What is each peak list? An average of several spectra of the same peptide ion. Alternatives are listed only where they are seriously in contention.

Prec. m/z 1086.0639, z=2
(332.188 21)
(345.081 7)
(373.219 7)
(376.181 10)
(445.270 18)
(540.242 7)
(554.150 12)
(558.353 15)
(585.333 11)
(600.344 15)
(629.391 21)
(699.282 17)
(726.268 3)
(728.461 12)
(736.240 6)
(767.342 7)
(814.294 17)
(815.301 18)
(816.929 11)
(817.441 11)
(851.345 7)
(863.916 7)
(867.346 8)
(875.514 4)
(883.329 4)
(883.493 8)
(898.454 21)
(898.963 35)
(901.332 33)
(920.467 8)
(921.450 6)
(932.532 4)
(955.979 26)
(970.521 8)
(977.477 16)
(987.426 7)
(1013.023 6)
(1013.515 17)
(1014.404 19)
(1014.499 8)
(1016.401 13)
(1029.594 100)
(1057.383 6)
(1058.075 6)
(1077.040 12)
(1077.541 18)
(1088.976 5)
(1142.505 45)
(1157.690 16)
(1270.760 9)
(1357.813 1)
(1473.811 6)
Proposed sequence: FLDYC[Carbamidomethyl]DSLKPGFVALLNAK, high, 99%
Modified residues: carbamidomethylation on C5
Formula: C101H155N23O28S
Calculated mass: 2170.1133 Da
Matched intensity: 76%
Bonds covered: 17 of 18
Residues the ladder does not order: F1-L2
Peak assignments: y3 = 332.19, y4 = 445.27, y5 = 558.35, y6 = 629.39, y7 = 728.46, y8 = 875.51, y9 = 932.53, y10 = 1029.59, y11 = 1157.69, y12 = 1270.76, y13 = 1357.81, y15^2 = 816.93, y16^2 = 898.45, y17^2 = 955.98, b3 = 376.18, b5 = 699.28, b6 = 814.29, b7 = 901.33, b8 = 1014.40, b9 = 1142.51, b15^2 = 863.92, b16^2 = 920.47, b17^2 = 977.48, b18^2 = 1013.02, b7-H2O = 883.33, precursor-H2O^2 = 1077.04, precursor-NH3^2 = 1077.54, int. DYC[Carbamidomethyl]D = 554.15, int. PGFVAL = 585.33, y15^2 iso1 = 817.44, y16^2 iso1 = 898.96

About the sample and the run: Organism: Zea mays. Fragmentation: CID.